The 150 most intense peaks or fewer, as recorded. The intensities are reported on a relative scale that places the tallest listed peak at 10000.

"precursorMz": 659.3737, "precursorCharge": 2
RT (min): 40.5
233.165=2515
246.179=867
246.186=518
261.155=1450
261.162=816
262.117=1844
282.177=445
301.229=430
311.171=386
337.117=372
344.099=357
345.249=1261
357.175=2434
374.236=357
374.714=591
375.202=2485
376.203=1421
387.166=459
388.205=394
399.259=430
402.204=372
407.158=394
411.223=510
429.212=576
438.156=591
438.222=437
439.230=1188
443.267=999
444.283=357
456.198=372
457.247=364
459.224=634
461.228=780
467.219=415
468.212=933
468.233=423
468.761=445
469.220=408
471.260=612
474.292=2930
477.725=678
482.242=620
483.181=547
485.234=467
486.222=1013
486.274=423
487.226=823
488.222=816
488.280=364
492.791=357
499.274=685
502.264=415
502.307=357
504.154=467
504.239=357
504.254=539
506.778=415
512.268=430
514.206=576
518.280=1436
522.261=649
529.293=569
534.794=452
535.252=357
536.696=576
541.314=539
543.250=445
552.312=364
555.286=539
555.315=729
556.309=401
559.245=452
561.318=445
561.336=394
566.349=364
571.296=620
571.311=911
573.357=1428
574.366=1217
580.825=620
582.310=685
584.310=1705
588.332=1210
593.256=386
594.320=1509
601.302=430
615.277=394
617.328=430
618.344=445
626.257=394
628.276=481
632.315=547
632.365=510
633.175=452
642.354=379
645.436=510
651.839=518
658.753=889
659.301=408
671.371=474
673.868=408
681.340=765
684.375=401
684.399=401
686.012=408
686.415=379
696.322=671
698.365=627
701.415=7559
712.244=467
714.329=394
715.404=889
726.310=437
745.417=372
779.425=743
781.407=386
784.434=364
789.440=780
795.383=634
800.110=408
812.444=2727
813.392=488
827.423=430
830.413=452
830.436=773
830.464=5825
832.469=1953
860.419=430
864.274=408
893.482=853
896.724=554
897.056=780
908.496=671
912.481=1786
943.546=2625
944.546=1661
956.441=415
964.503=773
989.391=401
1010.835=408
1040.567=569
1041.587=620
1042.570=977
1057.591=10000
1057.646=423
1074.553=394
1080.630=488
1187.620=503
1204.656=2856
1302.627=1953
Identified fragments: y9 (1057.591), y6 (701.415), y7 (830.464), y4 (474.292), y10 (1204.656), y7-H2O (812.444), y8 (943.546), a2 (233.165), b3 (375.202), NLE internal (357.175), FN internal (262.117), y8 isotope (944.546), y10-NH3 2+ (594.320), y5 (573.357), y3 (345.249), EQVE internal (486.222), y2 (246.179), b2 (261.162), b4-NH3 (471.260), y9 2+ (529.293), y9-NH3 (1040.567), y10-NH3 (1187.620), NLEQ internal (485.234), b5 (617.328), b7-NH3 (827.423), y6-NH3 (684.399), b4 (488.280)
Sequence: IFNLEQVEVVK (0.99)
Modified residues: none | Monoisotopic mass: 1316.7340 Da | Mass error: -0.9 ppm | Matched intensity: 43% | Bond coverage: 9 of 10 | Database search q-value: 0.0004 | Source protein: TonB-dependent receptor (CCNA_00028, A0A0H3C5S7) | Taxon: Caulobacter vibrioides | Precursor neutral mass: 1316.733 Da | Order not fixed by the main ion series: V10-K11

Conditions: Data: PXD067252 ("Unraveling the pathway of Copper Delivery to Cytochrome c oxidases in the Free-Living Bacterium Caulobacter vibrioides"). Biological source: Caulobacter vibrioides NA1000. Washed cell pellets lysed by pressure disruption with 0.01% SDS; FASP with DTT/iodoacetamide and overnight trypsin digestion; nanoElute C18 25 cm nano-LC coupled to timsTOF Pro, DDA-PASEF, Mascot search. The sample: strain: NA1000; material: whole cells. Proteins were subjected to digestion with trypsin. Spectra from timsTOF Pro.